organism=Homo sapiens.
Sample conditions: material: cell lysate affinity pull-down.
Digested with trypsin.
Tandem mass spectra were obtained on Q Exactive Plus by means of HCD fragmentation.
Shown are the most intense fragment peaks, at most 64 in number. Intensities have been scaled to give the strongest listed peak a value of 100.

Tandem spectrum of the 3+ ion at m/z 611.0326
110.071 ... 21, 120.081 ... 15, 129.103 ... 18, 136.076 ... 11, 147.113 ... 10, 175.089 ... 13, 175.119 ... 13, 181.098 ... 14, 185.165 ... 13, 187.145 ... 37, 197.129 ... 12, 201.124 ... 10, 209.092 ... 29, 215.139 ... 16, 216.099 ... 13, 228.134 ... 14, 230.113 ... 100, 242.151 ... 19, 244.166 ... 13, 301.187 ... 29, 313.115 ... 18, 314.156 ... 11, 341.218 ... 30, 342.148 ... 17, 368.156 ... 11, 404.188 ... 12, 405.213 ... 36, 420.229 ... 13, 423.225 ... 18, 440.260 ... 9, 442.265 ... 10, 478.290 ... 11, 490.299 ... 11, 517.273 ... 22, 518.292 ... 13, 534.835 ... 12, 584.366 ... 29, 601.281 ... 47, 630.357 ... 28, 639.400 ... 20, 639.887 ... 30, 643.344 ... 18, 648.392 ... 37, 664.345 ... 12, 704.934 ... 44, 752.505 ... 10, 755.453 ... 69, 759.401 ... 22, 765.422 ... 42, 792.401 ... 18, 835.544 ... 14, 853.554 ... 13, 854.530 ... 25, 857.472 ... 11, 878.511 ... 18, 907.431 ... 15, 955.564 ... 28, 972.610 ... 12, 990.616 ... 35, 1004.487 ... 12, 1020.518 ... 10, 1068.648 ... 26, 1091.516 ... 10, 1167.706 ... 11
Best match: (-18.01)-EPLTIQVLTVGNALRPK
Confidence: more likely than not
Next best: -
Observed mass: 1830.076 Da
Annotated peaks: 147.113 is y(1); 244.166 is y(2); 755.453 is y(7); 854.530 is y(8); 955.564 is y(9); 478.290 is y(9)++; 1068.648 is y(10); 534.835 is y(10)++; 1167.706 is y(11); 584.366 is y(11)++; 648.392 is y(12)++; 704.934 is y(13)++; 209.092 is b(2); 423.225 is b(4); 129.103 is y(1)-H2O; 639.400 is y(12)-H2O++; 639.887 is y(12)-NH3++; 405.213 is b(4)-H2O; 518.292 is b(5)-H2O; 181.098 is a(2); 341.218 is internal-IQV; 442.265 is internal-TIQV